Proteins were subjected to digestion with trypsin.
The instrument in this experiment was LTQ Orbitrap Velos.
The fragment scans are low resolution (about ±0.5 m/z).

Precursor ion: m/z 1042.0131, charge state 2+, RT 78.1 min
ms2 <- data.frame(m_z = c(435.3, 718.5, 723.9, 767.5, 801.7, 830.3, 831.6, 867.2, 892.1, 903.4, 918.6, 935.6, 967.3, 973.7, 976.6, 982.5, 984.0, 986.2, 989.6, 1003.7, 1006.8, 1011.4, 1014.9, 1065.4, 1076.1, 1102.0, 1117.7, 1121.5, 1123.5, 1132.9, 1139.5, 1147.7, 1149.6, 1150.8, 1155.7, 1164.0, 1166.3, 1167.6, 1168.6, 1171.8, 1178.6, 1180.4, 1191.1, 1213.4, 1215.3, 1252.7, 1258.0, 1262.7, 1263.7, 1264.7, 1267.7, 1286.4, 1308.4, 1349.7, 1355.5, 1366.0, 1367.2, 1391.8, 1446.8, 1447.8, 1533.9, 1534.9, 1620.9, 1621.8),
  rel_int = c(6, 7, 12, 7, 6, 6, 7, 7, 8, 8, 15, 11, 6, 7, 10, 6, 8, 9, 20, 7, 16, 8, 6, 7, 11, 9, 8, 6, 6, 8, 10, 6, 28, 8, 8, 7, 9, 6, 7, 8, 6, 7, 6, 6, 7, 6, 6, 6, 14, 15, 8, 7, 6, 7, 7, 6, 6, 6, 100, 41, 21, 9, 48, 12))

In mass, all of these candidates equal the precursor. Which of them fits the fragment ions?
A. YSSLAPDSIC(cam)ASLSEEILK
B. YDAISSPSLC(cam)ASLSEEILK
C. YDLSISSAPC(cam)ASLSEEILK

B: YDAISSPSLC(cam)ASLSEEILK. For the b and y ions, the match counts are 9 for A, 16 for B and 8 for C.

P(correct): 0.99
Peaks accounted for: 1446.8: y13 | 1620.9: y15 | 1447.8: y13 isotope | 1149.6: y10 | 1533.9: y14 | 989.6: y9 | 918.6: y8 | 1621.8: y15 isotope | 723.9: y13^2+ | 1534.9: y14 isotope | 1150.8: y10 isotope | 831.6: y7 | 718.5: y6 | 1349.7: y12 | 767.5: y14^2+ | 1252.7: b12 | 1262.7: y11 | 1147.7: b11-H2O | 435.3: a4